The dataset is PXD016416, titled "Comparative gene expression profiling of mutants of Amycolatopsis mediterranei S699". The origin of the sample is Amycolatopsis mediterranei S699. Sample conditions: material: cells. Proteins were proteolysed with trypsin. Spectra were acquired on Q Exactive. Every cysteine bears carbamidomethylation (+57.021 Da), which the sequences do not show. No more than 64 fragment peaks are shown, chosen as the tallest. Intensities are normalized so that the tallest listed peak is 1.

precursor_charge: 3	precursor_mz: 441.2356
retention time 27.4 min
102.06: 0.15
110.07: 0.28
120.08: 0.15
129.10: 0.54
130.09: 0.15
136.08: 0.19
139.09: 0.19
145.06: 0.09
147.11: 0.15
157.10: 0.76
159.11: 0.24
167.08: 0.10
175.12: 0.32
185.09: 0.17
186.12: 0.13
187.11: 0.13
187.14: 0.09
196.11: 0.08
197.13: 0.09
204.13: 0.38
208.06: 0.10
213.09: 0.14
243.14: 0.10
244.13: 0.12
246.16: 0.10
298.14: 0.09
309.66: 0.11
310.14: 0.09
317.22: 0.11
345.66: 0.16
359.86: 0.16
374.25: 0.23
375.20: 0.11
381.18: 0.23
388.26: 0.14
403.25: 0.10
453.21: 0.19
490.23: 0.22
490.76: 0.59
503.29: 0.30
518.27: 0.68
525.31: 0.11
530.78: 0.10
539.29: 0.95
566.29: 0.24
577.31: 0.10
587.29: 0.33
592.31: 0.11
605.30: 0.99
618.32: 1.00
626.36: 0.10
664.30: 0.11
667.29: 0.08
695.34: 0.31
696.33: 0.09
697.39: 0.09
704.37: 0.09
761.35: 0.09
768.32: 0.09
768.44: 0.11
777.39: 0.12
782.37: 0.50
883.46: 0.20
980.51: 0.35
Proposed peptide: RVFDSVDEARK (98%)
Monoisotopic mass: 1320.6786 Da; Precursor error: +4.8 ppm; Matched intensity: 35%; Backbone bonds with an ion: 7 of 10; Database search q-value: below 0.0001; Taxon: Amycolatopsis mediterranei; Measured neutral mass: 1320.685 Da; Residues whose order the peaks leave open: R1-F3, A9-R10
Assignments:
147.11: y1+
374.25: y3+
503.29: y4+
618.32: y5+
309.66: y5++
403.25: b3+
518.27: b4+
605.30: b5+
704.37: b6+
129.10: y1-H2O+
130.09: y1-NH3+
243.14: y4-H2O++
120.08: b2-NH3++
587.29: b5-H2O+
577.31: a5+
102.06: Imm-E
Another precursor seems to contribute: VGSPPDAATHAIGK, 3+, precursor 440.90. Ions: b2+ 157.10, y2+ 204.13, b3+ 244.13, y3+ 317.22, y4+ 388.26, y5+ 525.31, y6+ 626.36, b8+ 695.34, y8+ 768.44, y9+ 883.46, y10+ 980.51